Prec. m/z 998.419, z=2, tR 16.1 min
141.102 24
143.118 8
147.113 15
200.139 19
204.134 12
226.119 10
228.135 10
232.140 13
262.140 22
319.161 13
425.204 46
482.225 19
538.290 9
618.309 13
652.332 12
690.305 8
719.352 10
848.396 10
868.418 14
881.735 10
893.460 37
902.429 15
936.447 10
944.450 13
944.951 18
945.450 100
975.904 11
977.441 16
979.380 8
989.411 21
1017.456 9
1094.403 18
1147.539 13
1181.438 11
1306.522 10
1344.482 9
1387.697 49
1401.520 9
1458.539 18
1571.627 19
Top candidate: NKGSGSSECEDSYNIYDK 90%
Modified residues: none; Formula: C81H122N22O35S; Share of listed intensity explained: 33%; Bond coverage: 8 of 17; Observed mass: 1994.823 Da; Residues the ladder does not order: N1-E10
Assigned peaks: 147.11 = y1, 226.12 = b2-NH3, 262.14 = y2, 425.20 = y3, 538.29 = y4, 652.33 = y5, 902.43 = y7, 979.38 = b10, 989.41 = precursor-H2O++, 1017.46 = y8, 1094.40 = b11, 1181.44 = b12, 1458.54 = b14, 1571.63 = b15

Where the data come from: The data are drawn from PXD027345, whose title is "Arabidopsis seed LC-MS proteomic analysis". organism=Arabidopsis thaliana. The study follows total protein levels in Arabidopsis seeds at five physiological stages of germination: dry seed and 6, 26, 48 and 72 hours after imbibition, each in three biological replicates. The proteome was compared with total and polysome-associated mRNA from the same extracts to test whether changes in polysome association precede changes in protein abundance. Conditions of this sample: strain: Columbia-0; material: germinating seeds; genotype: wild type; extract: total protein, chloroform/methanol precipitation, tryptic digest. Proteins were subjected to digestion with trypsin. How were the spectra acquired? On Q Exactive HF, using HCD.